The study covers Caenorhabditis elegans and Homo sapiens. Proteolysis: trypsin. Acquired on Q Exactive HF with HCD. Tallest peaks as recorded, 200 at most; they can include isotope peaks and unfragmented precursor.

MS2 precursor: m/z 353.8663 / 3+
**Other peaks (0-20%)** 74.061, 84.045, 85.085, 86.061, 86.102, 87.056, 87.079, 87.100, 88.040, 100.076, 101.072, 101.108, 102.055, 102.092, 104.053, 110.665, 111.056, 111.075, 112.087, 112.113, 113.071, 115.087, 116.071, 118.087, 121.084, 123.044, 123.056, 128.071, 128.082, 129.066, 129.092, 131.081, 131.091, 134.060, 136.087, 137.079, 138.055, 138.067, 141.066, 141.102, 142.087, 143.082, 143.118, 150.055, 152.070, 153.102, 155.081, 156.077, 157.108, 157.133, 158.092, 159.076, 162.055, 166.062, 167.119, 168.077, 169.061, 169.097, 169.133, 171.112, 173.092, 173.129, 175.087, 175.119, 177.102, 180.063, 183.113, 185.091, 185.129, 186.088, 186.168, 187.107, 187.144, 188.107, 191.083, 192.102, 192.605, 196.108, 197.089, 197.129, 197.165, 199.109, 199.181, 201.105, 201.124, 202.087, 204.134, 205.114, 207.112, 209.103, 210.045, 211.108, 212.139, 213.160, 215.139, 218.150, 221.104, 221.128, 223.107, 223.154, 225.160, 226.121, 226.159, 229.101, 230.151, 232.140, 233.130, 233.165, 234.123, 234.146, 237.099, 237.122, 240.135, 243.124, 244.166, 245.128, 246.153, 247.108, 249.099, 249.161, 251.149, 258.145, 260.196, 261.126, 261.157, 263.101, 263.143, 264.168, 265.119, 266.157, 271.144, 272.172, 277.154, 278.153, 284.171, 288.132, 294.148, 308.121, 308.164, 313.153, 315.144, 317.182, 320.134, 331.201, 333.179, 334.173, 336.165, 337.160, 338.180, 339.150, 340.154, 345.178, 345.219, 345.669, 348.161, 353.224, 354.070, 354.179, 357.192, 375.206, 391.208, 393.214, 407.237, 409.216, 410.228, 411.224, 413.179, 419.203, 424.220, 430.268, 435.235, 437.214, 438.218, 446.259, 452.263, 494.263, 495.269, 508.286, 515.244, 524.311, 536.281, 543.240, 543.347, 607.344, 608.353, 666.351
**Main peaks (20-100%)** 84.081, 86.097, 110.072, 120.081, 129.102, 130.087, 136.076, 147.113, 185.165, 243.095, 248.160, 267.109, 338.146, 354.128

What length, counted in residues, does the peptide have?
It contains 9 residues.

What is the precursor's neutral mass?
The expression (m/z − 1.00728) × 3 evaluates to 1058.577 Da.

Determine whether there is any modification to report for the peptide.
No, none to report.

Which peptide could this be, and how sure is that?
EHAVVLYTK 99%

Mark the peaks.
74.06 y1(2+), 84.05 imm. E-H2O, 84.08 imm. K-NH3, 85.09 imm. K-NH3+i, 86.10 imm. L/I, 101.11 imm. K, 102.06 a1, 110.07 imm. H, 111.08 imm. H+i, 116.07 y2-NH3(2+), 129.10 y1-H2O, 130.09 y1-NH3, 131.09 y1-NH3+i, 134.06 b2(2+), 136.08 imm. Y, 137.08 imm. Y+i, 143.12 internal AV-CO, 147.11 y1, 171.11 internal AV, 185.17 internal VL-CO, 186.17 internal VL-CO+i, 209.10 internal HA, 213.16 internal VL, 230.15 y2-H2O, 237.12 internal YT-CO, 247.11 internal YT-H2O, 248.16 y2, 249.10 b2-H2O, 249.16 internal LY-CO, 265.12 internal YT, 267.11 b2, 277.15 internal LY, 320.13 b3-H2O, 338.15 b3, 339.15 b3+i, 340.15 b3+2i, 393.21 y3-H2O, 407.24 internal HAVV, 409.22 a4, 411.22 y3, 419.20 b4-H2O, 437.21 b4, 438.22 b4+i, 508.29 a5, 524.31 y4, 536.28 b5

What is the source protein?
Glutaredoxin domain-containing protein (glrx-22, Q3Y400, Caenorhabditis elegans), residues 26 to 34.

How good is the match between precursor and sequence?
The m/z should be 353.8660 in theory, so the error is +1.0 ppm.